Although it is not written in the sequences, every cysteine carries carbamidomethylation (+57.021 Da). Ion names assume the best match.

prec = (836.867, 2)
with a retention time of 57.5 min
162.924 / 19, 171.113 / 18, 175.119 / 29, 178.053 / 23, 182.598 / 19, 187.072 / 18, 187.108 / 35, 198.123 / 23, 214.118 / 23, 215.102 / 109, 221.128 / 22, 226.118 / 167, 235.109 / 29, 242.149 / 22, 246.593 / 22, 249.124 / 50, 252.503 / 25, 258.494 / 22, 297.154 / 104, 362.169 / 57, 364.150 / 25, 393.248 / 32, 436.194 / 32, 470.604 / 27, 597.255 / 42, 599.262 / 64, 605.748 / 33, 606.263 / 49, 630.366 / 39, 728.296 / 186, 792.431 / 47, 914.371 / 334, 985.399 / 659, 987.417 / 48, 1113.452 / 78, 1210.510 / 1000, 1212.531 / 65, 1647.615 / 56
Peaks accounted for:
- 175.119: y1
- 436.194: y3
- 599.262: y4
- 728.296: y5
- 914.371: y7
- 985.399: y8
- 1113.452: y9
- 1210.510: y10
- 215.102: b2
- 362.169: b3
- 597.255: y10-NH3++
- 187.108: a2
- 187.072: internal GE
- 198.123: internal PQ-CO
- 221.128: internal FT-CO
- 226.118: internal PQ
- 249.124: internal FT
- 297.154: internal PQA
- 364.150: internal DFT
Peptide matches:
1. VDFTPQAGEEYTCR (99%)
PTMs: only the fixed ones | Theoretical neutral mass: 1671.7199 Da

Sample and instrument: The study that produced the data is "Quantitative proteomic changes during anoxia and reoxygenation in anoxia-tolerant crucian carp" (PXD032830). Sample details: organism: Carassius carassius. The enzyme used for digestion was trypsin. For these measurements the instrument was Q Exactive.